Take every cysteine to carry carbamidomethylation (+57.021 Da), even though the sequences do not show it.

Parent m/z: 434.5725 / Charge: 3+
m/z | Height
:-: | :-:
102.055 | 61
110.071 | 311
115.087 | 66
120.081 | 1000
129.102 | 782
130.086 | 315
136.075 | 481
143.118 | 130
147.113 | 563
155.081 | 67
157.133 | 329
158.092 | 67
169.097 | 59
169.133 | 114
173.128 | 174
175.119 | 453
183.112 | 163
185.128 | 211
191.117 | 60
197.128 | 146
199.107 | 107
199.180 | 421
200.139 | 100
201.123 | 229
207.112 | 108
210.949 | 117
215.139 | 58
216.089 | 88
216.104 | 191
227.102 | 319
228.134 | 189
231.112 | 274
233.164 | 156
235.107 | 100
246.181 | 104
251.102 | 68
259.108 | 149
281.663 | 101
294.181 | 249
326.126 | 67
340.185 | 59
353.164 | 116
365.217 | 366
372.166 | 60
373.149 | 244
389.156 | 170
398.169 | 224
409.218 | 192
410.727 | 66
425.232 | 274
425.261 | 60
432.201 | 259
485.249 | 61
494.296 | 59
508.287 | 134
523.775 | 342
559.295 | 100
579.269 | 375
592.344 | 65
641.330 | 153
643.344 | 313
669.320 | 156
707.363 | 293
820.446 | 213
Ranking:
#1 IAAPEIKFPCR (very high, 99%)
PTMs: only the fixed ones; Precursor mass error: -0.4 ppm; Measured neutral mass: 1300.696 Da
Ions assigned:
m/z 120.081: immonium F
m/z 175.119: y1
m/z 579.269: y4
m/z 523.775: y8++
m/z 157.133: a2
m/z 707.363: y5
m/z 432.201: y3
m/z 820.446: y6
m/z 185.128: b2
m/z 559.295: y9++
m/z 158.092: y1-NH3
m/z 410.727: y6++
m/z 102.055: immonium E
m/z 340.185: int(PEI)

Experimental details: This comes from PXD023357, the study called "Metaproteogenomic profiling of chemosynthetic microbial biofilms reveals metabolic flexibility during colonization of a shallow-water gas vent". Sample conditions: organism: microbial mat metagenome (Epsilon- and Gammaproteobacteria); material: filamentous microbial biofilm; setting: shallow-water marine gas vent, about 3 m depth; extract: total protein, Laemmli buffer and urea, in-gel trypsin digest; method: label-free nanoLC-MS/MS, C18, Q Exactive HF, data-dependent acquisition. The protease here was trypsin.